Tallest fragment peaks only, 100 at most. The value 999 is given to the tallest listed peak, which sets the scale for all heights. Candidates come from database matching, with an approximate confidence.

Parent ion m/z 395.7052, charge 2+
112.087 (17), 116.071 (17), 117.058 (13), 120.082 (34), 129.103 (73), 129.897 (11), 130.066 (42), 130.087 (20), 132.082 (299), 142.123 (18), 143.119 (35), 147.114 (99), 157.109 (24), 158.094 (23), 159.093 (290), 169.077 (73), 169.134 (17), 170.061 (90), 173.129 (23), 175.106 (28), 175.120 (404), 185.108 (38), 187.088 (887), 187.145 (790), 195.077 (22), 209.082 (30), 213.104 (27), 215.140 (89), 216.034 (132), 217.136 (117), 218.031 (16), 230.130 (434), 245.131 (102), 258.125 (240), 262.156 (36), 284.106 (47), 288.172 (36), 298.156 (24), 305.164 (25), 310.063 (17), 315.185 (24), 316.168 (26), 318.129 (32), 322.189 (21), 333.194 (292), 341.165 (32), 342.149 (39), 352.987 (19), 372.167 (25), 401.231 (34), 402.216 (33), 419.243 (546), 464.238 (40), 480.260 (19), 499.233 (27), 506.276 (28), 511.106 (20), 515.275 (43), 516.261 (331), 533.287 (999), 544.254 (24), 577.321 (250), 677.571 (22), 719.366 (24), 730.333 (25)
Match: AWNPFR
Confidence: 0.99
Calculated mass: 789.3922 Da | Mass error: +4.6 ppm | Matched intensity: 49% | From protein: rRNA 2'-O-methyltransferase fibrillarin (FBL, P22087) | Residues: 136-141 | Organism: Homo sapiens | Precursor neutral mass: 789.396 Da
Marked peaks:
175.120	y1
322.189	y2
419.243	y3
533.287	y4
719.366	y5
258.125	b2
372.167	b3
157.109	y1-H2O
158.094	y1-NH3
305.164	y2-NH3
401.231	y3-H2O
402.216	y3-NH3
515.275	y4-H2O
516.261	y4-NH3
230.130	a2
217.136	internal-PF-CO
245.131	internal-PF
112.087	immonium R-NH3
120.082	immonium F
159.093	immonium W

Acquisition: The sample was prepared from Homo sapiens. The proteins were cleaved with trypsin. Fragmentation method: HCD.